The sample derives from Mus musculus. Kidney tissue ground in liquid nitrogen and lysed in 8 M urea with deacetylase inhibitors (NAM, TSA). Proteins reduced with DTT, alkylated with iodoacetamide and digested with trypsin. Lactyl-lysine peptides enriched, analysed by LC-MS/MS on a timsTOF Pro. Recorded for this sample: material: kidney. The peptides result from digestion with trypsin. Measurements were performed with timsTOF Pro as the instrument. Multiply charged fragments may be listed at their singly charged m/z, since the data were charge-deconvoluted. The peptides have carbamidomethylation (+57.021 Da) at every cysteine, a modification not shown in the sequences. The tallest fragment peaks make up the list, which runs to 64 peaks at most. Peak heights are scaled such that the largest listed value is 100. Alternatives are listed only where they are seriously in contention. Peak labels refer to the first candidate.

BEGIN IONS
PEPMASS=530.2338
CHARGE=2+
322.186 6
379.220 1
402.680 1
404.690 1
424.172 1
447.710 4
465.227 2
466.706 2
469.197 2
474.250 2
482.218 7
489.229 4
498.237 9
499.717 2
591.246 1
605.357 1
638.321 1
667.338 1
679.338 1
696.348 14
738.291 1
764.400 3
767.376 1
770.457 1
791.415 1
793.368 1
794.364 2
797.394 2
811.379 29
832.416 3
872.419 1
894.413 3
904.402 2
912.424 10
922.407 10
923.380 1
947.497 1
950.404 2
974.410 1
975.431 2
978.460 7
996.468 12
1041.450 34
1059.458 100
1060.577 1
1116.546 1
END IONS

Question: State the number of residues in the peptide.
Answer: Residues: 7.

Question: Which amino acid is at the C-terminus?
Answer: Arginine (R).

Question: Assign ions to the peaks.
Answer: 322.186 = y2, 447.710 = y6-H2O 2+, 482.218 = y3, 498.237 = precursor-CH4SO 2+, 591.246 = internal-TDK(+86.04)C, 696.348 = y4, 738.291 = b5, 793.368 = y5-H2O, 811.379 = y5, 894.413 = y6-H2O, 912.424 = y6, 1059.458 = precursor

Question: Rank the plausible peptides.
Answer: M(+15.99)TDK(+86.04)CFR 90%

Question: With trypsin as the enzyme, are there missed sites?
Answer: Missed sites: 0.